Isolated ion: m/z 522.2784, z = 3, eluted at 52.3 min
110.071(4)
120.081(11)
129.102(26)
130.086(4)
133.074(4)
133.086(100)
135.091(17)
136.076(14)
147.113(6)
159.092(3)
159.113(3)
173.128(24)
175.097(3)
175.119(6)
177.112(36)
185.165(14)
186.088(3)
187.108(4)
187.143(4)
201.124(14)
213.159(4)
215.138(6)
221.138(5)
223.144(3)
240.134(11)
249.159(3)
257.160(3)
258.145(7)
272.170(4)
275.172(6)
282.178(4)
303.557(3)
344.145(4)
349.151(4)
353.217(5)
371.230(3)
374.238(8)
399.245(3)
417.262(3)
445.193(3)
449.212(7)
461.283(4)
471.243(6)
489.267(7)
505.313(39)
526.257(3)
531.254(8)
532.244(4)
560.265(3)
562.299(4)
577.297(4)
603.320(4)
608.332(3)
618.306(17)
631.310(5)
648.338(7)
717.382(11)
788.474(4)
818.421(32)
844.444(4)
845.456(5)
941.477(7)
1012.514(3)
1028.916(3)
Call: VSLYNAVTVEDVQK (confident, 99%)
Formula: C69H113N17O24
Theoretical neutral mass: 1563.8144 Da
Precursor error: -0.7 ppm
Intensity explained: 31%
Cleavages seen: 10 of 13
From protein: Phosphoserine aminotransferase (PSAT1, A0A3S5ZPF7)
Protein positions: 411-424
Precursor neutral mass: 1563.813 Da
Matched peaks:
y1-18	129.102
y1-17	130.086
Y immonium	136.076
y1	147.113
a2	159.113
b2	187.108
y2-18	257.160
y2-17	258.145
y2	275.172
b3-18	282.178
internal-VED	344.145
internal-YNA	349.151
internal-AVTV	371.230
y3	374.238
internal-TVED	445.193
y4	489.267
b5-17	560.265
b5	577.297
y5	618.306
b6-17	631.310
b6	648.338
y6	717.382
y7	818.421

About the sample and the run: Organism: Bos taurus. Recorded for this sample: strain: German Holstein; material: kidney cortex and medulla; medium: total mixed ration, 15% crude protein. Digested with trypsin. Instrument used: Q Exactive HF.